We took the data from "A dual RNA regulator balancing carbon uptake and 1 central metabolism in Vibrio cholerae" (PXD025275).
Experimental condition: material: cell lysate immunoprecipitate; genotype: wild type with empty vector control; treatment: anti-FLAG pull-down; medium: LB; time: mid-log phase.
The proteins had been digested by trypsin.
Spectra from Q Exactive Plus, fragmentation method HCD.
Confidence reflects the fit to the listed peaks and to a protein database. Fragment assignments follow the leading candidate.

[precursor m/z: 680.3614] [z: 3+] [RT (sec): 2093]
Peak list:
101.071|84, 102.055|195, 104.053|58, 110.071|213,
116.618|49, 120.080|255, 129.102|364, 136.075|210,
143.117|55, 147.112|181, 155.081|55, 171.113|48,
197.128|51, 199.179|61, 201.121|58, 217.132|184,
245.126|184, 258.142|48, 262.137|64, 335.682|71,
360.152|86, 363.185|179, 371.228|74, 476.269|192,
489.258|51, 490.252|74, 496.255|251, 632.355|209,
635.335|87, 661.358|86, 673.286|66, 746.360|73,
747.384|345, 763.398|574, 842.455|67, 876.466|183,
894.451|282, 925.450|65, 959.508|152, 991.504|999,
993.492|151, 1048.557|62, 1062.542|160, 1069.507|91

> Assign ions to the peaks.
- y1, 147.112
- y3, 363.185
- y4, 476.269
- y6, 632.355
- y7, 747.384
- y8, 894.451
- y9, 991.504
- y9(2+), 496.255
- y10, 1062.542
- b3, 371.228
- b5, 635.335
- b6, 763.398
- b9, 1048.557
- y1-H2O, 129.102
- y2-H2O, 258.142
- b6-NH3, 746.360
- b8-H2O, 959.508
- int. IS, 201.121
- int. PF-CO, 217.132
- int. PF, 245.126
- int. PFD, 360.152
- imm Q, 101.071
- imm E, 102.055
- imm F, 120.080
- imm Y, 136.075

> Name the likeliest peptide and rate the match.
KLEYTQITAPFDGVISEK
Reliability: 0.99
Not ruled out: n/a

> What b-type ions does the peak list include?
b3, b5, b6 and b9.

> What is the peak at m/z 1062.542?
mz=1062.542; ion=y10; description=the last 10 residues (APFDGVISEK), charge 1+

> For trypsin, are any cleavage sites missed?
Total missed: 1 (after K1).